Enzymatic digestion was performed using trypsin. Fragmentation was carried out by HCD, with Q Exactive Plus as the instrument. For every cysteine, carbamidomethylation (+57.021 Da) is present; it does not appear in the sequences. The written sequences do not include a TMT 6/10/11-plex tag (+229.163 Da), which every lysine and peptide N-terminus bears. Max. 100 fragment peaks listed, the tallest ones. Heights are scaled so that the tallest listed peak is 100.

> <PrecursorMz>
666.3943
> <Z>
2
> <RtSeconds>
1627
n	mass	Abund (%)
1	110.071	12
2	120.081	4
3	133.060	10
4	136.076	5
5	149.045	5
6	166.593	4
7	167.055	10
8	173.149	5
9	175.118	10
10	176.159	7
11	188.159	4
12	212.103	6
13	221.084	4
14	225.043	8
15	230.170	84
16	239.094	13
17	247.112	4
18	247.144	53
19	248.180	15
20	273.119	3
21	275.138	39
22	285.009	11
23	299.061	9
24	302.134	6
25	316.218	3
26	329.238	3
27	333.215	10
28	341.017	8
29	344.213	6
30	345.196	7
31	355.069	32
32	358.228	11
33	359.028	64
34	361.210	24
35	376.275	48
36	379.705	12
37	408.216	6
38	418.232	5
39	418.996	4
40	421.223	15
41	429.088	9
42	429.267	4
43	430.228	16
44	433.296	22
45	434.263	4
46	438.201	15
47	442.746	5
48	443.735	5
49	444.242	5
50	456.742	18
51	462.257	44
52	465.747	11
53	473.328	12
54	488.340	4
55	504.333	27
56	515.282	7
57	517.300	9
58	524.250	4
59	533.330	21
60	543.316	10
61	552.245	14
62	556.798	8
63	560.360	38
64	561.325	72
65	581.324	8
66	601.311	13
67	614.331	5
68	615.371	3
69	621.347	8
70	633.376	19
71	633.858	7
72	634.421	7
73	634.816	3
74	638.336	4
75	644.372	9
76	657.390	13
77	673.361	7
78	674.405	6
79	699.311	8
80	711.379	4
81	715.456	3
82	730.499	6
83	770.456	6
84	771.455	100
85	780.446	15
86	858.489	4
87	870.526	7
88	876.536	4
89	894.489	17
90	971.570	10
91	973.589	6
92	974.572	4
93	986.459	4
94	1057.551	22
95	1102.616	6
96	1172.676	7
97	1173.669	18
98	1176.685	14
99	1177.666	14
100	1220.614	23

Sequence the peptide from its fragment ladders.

A neutral mass of 1330.774 Da follows from the precursor at m/z 666.3943 with charge 2+.

y series | from C-terminus | start H2O + H+ (19.018):
y1 376.275: +357.257 = K(+229.16)
y3 560.360: +184.085 = possibly P + S (order not shown)
y4 674.405: +114.045 = N
y5 771.455: +97.050 = P
y6 870.526: +99.071 = V
y7 971.570: +101.044 = T
Gap between the last y ion and the whole peptide (MH+): 360.21 = M with the terminal +229.16

b-ion ladder, read starting at the N-terminus, from a single proton (1.007):
b1 361.210: +360.203 = M with the terminal +229.16
b2 462.257: +101.047 = T
b3 561.325: +99.068 = V

What the steps support is MTVPN[184.085]K; they leave the rest open.

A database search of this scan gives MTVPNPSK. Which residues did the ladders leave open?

- PS: calculated 184.085, observed 184.085
Total: 1330.768 Da calculated, 1330.774 Da from the precursor.

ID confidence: 99%
Fragment annotation: 230.170 cleaved tag; 333.215 a1; 361.210 b1; 376.275 y1; 434.263 a2; 444.242 b2-H2O; 462.257 b2; 533.330 a3; 543.316 b3-H2O; 560.360 y3; 561.325 b3; 657.390 prec-H2O++; 674.405 y4; 771.455 y5; 870.526 y6; 971.570 y7